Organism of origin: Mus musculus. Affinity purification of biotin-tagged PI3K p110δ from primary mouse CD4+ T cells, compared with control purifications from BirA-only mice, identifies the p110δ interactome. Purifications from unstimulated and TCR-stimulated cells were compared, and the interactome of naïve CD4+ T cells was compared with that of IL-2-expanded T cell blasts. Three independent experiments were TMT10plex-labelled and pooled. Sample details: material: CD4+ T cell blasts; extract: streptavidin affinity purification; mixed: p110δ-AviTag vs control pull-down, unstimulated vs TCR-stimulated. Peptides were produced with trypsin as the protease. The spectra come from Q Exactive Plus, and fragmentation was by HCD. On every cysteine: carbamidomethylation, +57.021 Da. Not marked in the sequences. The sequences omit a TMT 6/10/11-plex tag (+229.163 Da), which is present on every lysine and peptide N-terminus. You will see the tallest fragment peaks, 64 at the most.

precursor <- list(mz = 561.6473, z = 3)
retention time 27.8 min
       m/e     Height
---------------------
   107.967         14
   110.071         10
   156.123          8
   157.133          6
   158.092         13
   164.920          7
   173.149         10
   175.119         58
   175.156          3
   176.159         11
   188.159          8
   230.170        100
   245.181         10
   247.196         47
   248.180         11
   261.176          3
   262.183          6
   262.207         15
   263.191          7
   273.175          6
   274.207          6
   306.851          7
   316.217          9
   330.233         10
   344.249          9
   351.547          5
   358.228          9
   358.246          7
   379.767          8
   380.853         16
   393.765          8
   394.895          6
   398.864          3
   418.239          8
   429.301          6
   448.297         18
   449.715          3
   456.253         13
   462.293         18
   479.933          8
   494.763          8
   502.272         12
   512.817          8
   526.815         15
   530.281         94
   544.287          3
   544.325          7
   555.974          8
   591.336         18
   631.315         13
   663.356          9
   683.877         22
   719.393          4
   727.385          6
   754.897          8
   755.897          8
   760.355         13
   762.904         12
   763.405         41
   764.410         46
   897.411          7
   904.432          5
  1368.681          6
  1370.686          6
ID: QKAHEEANAAR (near certain)
Formula: C65[13C]8H121N21[15N]2O22; Theoretical neutral mass: 1681.9266 Da; Precursor mass error: -3.9 ppm; Explained intensity: 39%; Bond coverage: 9 of 10; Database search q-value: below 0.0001; Neutral mass: 1681.920 Da
Annotated peaks:
ion	m/z
y1 +R	175.119
y5	502.272
y6 +E	631.315
y7 +E	760.355
y8 +H	897.411
y10²⁺ +KA	663.356
b1 +Q	358.228
b2²⁺ +K	358.246
b3²⁺ +A	393.765
b4²⁺ +H	462.293
b5²⁺ +E	526.815
b6²⁺ +E	591.336
b8²⁺ +AN	683.877
b9²⁺ +A	719.393
y1-NH3	158.092
a1	330.233
parent-NH3³⁺	555.974
Imm-H	110.071
cleaved tag	230.170